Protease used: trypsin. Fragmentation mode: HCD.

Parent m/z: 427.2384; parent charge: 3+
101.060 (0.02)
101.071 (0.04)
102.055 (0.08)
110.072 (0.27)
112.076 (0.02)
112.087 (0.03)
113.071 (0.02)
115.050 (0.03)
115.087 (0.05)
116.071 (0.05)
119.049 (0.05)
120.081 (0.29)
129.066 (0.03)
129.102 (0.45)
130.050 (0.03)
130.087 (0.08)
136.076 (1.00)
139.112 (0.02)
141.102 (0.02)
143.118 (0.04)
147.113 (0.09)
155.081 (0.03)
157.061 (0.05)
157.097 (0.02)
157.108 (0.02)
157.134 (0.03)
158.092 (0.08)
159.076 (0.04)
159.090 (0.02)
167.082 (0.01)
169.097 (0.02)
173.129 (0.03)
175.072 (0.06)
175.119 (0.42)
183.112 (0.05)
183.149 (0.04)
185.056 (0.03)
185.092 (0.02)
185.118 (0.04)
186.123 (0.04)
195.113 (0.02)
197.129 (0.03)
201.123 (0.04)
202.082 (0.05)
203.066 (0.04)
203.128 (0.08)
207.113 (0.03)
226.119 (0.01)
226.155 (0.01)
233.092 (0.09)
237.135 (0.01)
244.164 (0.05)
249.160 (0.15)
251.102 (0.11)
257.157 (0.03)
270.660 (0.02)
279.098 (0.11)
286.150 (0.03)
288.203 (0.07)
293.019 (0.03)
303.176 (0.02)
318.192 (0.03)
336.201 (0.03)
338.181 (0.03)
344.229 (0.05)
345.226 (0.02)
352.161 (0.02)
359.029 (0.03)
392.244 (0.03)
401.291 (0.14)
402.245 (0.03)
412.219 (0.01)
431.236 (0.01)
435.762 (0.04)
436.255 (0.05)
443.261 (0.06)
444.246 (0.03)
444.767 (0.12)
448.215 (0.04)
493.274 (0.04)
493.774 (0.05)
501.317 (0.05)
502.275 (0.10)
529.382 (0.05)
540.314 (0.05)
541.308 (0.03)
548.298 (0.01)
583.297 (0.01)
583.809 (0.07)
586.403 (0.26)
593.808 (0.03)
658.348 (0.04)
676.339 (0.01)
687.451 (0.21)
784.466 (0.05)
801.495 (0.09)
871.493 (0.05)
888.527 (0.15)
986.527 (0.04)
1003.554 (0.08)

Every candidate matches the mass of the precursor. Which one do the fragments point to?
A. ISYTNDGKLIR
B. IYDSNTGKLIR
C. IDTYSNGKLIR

B, which is IYDSNTGKLIR. The number of matched b and y ions is 7 for A, 13 for B and 6 for C.

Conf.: 0.99
Fragment ions: y1 (175.119) | y2 (288.203) | y3 (401.291) | y4 (529.382) | y5 (586.403) | y6 (687.451) | y6++ (344.229) | y7 (801.495) | y8 (888.527) | y8++ (444.767) | y9 (1003.554) | y9++ (502.275) | y10++ (583.809) | y1-H2O (157.108) | y1-NH3 (158.092) | y7-NH3 (784.466) | y7-H2O++ (392.244) | y8-NH3 (871.493) | y8-H2O++ (435.762) | y8-NH3++ (436.255) | y9-NH3 (986.527) | y9-H2O++ (493.274) | a2 (249.160) | int. TG (159.076) | int. DS-CO (175.072) | int. DS-H2O (185.056) | int. GK (186.123) | int. SN (202.082) | int. DS (203.066) | int. YD-CO (251.102) | int. YD (279.098) | R-NH3 immonium (112.087) | Y immonium (136.076)